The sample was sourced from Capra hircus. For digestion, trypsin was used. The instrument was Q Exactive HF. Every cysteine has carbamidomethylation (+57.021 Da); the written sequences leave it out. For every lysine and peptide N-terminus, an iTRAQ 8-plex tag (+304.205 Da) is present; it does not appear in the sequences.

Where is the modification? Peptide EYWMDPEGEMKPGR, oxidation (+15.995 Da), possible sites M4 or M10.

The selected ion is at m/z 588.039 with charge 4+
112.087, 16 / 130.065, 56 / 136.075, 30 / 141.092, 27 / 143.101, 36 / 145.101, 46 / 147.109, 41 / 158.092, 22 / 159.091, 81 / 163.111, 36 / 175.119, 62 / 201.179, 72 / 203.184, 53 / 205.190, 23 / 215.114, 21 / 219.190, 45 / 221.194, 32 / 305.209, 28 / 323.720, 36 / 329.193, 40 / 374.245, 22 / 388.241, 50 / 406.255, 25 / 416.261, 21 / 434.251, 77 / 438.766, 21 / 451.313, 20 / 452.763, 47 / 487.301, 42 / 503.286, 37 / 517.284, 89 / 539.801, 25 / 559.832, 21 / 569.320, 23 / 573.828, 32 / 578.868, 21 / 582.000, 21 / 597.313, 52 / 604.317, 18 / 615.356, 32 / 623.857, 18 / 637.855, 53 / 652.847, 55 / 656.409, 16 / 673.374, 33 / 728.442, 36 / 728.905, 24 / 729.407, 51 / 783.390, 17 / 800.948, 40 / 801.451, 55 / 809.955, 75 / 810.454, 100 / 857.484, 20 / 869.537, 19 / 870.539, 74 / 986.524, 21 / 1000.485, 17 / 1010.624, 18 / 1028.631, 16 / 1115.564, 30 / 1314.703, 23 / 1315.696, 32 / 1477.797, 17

Modification at M4 explains y7^2 at 539.801, y8^2 at 604.317 and y9^2 at 652.847; modification at M10 does not. M4 carries the modification: EYWM[Oxidation]DPEGEMKPGR.

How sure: firm
Ion assignments: 112.09 R-NH3 immonium | 136.08 Y immonium | 158.09 y1-NH3 | 159.09 W immonium | 175.12 y1 | 215.11 y2-NH3 | 305.21 tag ion | 329.19 y3 | 406.26 a1 | 434.25 b1 | 539.80 y7^2 | 569.32 a2 | 597.31 b2 | 604.32 y8^2 | 652.85 y9^2 | 783.39 b3